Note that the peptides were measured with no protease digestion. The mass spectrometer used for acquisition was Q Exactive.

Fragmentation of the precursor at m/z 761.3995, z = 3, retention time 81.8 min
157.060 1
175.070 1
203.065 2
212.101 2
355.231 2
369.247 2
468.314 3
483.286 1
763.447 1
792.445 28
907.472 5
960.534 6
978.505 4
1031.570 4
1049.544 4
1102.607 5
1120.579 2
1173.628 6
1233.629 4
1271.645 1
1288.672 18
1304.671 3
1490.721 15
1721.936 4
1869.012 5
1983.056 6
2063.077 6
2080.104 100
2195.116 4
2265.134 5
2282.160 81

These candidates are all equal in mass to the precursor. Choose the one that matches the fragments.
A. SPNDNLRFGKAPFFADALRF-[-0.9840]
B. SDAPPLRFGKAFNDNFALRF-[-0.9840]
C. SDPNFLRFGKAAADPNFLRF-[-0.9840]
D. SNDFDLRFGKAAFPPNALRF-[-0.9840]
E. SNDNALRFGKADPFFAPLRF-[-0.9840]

C

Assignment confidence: 99%
Fragment annotation: y6 at 792.445; y7 at 907.472; y8 at 978.505; y9 at 1049.544; y10 at 1120.579; y15 at 1721.936; y16 at 1869.012; y17 at 1983.056; y18 at 2080.104; y19 at 2195.116; b2 at 203.065; b11 at 1233.629; b12 at 1304.671; b14 at 1490.721; y12-NH3 at 1288.672; y18-NH3 at 2063.077; a2 at 175.070; p at 2282.160; internal PN at 212.101